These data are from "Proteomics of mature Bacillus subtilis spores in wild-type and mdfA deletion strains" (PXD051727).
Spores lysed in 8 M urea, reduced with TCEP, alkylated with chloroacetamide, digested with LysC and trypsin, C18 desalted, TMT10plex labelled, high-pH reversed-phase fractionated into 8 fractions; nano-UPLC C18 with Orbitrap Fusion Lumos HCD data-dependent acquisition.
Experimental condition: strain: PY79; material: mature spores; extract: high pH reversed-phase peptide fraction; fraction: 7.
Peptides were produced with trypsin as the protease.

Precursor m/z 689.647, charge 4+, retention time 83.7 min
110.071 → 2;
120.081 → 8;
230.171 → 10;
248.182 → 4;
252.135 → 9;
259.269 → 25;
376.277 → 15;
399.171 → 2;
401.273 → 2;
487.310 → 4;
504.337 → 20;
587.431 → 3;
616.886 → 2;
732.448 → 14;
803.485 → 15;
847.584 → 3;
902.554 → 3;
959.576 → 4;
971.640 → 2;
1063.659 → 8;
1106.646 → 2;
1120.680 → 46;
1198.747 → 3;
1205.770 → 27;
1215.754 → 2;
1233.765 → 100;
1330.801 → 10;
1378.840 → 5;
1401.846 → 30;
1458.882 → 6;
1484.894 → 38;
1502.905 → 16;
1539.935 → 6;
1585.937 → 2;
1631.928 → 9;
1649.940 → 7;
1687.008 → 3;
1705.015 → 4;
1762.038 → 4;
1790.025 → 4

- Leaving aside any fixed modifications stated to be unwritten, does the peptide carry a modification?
  Yes, it is modified: a TMT 6/10/11-plex tag on the N-terminus, a TMT 6/10/11-plex tag on K1, oxidation on M11 and a TMT 6/10/11-plex tag on K19.

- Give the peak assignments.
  {"376.28": "y1 +K[TMT6plex]", "504.34": "y2 +Q", "732.45": "y4 +DI", "803.49": "y5 +A", "902.55": "y6 +V", "959.58": "y7 +G", "1106.65": "y8 +F", "587.43": "b1 +[TMT6plex]-K[TMT6plex]", "847.58": "b3 +IF", "1063.66": "b5 +SE", "1120.68": "b6 +G", "1233.77": "b7 +L", "1401.85": "b9 +PA", "1502.91": "b10 +T", "1649.94": "b11 +M[Oxidation]", "487.31": "y2-NH3", "1215.75": "b7-H2O", "1484.89": "b10-H2O", "1585.94": "b11-CH4SO", "1631.93": "b11-H2O", "1790.03": "b13-CH4SO", "1205.77": "a7", "120.08": "imm F", "230.17": "intact tag"}

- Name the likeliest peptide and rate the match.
  [TMT6plex]-K[TMT6plex]IFSEGLPATM[Oxidation]FGVADIQK[TMT6plex]
Confidence: near certain, 99%

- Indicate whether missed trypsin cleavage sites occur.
  1: after K1.

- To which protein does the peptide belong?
  Uncharacterized protein YurT (yurT, O32161), residues 69 to 87.